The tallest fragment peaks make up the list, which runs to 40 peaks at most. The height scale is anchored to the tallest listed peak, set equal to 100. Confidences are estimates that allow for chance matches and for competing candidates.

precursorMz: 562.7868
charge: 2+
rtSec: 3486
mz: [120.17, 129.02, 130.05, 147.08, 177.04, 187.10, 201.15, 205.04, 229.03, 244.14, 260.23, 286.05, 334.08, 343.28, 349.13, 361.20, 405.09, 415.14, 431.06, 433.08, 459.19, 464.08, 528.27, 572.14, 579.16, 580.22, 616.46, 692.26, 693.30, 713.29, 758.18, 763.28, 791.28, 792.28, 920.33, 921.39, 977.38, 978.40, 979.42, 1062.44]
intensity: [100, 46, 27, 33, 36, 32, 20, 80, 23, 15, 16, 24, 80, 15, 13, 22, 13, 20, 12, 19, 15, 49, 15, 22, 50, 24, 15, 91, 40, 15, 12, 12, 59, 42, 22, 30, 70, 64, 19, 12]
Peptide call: FGEVLDCTIK
Certainty: 85%
Competing matches: FGEVLDCTLK - 15%
Modifications: none | Calculated mass: 1123.5583 Da | Mass error: +0.6 ppm | Cleavages seen: 9 of 9 | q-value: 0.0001 | Precursor neutral mass: 1123.559 Da
Fragment ions under the best match: 147.08 -> y1 +K, 260.23 -> y2 +I, 361.20 -> y3 +T, 464.08 -> y4 +C, 579.16 -> y5 +D, 692.26 -> y6 +L, 791.28 -> y7 +V, 920.33 -> y8 +E, 977.38 -> y9 +G, 205.04 -> b2 +FG, 334.08 -> b3 +E, 433.08 -> b4 +V, 129.02 -> y1-H2O, 415.14 -> b4-H2O, 528.27 -> b5-H2O, 177.04 -> a2, 405.09 -> a4, 580.22 -> y5+i, 693.30 -> y6+i

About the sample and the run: The specimen is from Xenopus laevis. Experimental condition: material: egg extract; extract: biotinylated H3.3 N-terminal tail peptide pull-down, streptavidin beads. The sample was digested using trypsin. Fragmentation by HCD; spectra measured on Orbitrap Fusion. Fragment tolerance: 0.5 m/z.